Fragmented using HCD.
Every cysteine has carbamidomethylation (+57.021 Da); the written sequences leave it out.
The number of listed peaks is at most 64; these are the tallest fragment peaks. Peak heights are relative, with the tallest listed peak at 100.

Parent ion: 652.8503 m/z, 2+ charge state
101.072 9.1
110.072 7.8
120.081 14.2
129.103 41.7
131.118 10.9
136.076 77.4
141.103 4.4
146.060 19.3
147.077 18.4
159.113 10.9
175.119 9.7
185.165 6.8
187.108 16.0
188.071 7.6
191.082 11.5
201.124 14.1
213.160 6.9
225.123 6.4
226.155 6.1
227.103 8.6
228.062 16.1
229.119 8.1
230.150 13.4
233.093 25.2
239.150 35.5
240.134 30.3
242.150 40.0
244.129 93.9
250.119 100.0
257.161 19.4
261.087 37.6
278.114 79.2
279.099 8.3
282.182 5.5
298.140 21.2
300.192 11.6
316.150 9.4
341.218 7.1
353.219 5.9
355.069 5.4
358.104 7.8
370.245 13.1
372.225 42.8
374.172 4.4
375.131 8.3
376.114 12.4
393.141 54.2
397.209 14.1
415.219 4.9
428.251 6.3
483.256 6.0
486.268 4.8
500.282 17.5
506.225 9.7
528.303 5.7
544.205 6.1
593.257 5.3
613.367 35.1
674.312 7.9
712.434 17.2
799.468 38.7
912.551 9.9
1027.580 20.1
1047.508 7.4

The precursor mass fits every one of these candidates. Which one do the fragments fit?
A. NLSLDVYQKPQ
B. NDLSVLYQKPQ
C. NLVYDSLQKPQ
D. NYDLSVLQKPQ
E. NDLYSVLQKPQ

Option D. b and y ions matched to peaks: 5 for A, 4 for B, 5 for C, 13 for D and 9 for E.

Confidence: 99%
Assignments:
mz,ion
147.077,y1
244.129,y2
372.225,y3
500.282,y4
613.367,y5
712.434,y6
799.468,y7
912.551,y8
1027.580,y9
278.114,b2
393.141,b3
506.225,b4
593.257,b5
227.103,y2-NH3
483.256,y4-NH3
261.087,b2-NH3
375.131,b3-H2O
376.114,b3-NH3
674.312,b6-H2O
250.119,a2
159.113,internal-SV-CO
185.165,internal-VL-CO
187.108,internal-SV
201.124,internal-LS
213.160,internal-VL
226.155,internal-KP
229.119,internal-DL
242.150,internal-LQ
257.161,internal-QK
279.099,internal-YD
282.182,internal-LSV-H2O
298.140,internal-DLS-H2O
300.192,internal-LSV
316.150,internal-DLS
341.218,internal-VLQ
370.245,internal-LQK
415.219,internal-DLSV
428.251,internal-SVLQ
101.072,immonium Q
136.076,immonium Y